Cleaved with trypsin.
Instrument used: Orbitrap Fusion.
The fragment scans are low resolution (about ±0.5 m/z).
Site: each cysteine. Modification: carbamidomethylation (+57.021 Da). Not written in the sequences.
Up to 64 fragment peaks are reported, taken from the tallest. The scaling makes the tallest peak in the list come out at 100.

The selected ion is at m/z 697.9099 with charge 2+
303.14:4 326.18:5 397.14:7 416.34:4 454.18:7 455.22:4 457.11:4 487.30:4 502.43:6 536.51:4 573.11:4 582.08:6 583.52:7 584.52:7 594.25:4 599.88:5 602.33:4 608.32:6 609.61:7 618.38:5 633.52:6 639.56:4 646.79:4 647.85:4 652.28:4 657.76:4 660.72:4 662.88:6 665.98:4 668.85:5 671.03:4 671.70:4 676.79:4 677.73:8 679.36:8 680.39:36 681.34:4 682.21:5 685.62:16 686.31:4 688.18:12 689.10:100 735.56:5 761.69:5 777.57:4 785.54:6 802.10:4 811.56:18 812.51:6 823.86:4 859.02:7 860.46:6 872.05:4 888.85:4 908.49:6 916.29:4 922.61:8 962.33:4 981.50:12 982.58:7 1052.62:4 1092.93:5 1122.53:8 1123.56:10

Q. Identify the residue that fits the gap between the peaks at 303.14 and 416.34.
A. The gap is 113.20, which matches leucine or isoleucine (L/I), residue mass 113.08.

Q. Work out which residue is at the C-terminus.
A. Arginine (R)

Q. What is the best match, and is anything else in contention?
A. QTLAGLNPIAIQR (very strong, 99%)

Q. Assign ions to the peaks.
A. precursor-18^2+ = 689.10, b7-18 or y6-17 = 680.39, y7 = 811.56, y9 = 981.50, b5-17 = 454.18, b4-17 = 397.14, y9 isotope = 982.58, b9 = 908.49, y7 isotope = 812.51, b3-17 = 326.18, y10 = 1052.62, y4 = 487.30, y2 = 303.14, b8-18 = 777.57, y3 = 416.34

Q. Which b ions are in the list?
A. b9.

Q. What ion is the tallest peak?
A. The m/z 689.10 peak is precursor-18^2+, meaning the whole peptide after loss of water.